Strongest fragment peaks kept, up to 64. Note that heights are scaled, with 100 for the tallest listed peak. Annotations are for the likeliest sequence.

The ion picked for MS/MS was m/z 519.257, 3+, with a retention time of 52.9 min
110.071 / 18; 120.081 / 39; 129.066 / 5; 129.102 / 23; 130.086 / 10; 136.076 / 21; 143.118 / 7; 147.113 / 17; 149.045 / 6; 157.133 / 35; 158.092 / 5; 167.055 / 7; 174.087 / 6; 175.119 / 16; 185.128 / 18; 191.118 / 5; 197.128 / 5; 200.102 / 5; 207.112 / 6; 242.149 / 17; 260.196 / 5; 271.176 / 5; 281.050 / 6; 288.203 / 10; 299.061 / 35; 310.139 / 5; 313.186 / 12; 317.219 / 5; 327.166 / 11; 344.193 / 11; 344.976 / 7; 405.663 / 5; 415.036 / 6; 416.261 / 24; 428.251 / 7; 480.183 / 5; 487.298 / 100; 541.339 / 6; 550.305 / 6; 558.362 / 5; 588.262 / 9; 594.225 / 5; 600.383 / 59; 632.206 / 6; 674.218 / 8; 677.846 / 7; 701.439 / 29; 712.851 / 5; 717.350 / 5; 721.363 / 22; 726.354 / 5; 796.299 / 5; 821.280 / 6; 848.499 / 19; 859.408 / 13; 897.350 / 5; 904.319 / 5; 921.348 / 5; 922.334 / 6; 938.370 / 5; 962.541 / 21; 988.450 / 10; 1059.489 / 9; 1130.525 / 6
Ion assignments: 175.119 (y1), 288.203 (y2), 416.261 (y3), 487.298 (y4), 600.383 (y5), 848.499 (y7), 962.541 (y8), 550.305 (y9++), 677.846 (y12++), 721.363 (y13++), 594.225 (b6), 158.092 (y1-NH3), 271.176 (y2-NH3), 712.851 (y13-NH3++), 938.370 (b9-H2O), 174.087 (a2), 157.133 (int IA-CO), 185.128 (int IA), 200.102 (int AQ), 242.149 (int QL), 313.186 (int IAQ), 110.071 (H immonium), 120.081 (F immonium)
Proposed sequence: NSN[Ammonia-loss]GTHNFTIAQLR 70%
Precursor neutral mass: 1554.749 Da

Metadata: Species sampled: Segatella baroniae B14. Recorded for this sample: strain: B14; material: cells; medium: M2-B. Enzyme: trypsin. Mass spectrometer: Q Exactive HF. Fragmentation method: HCD.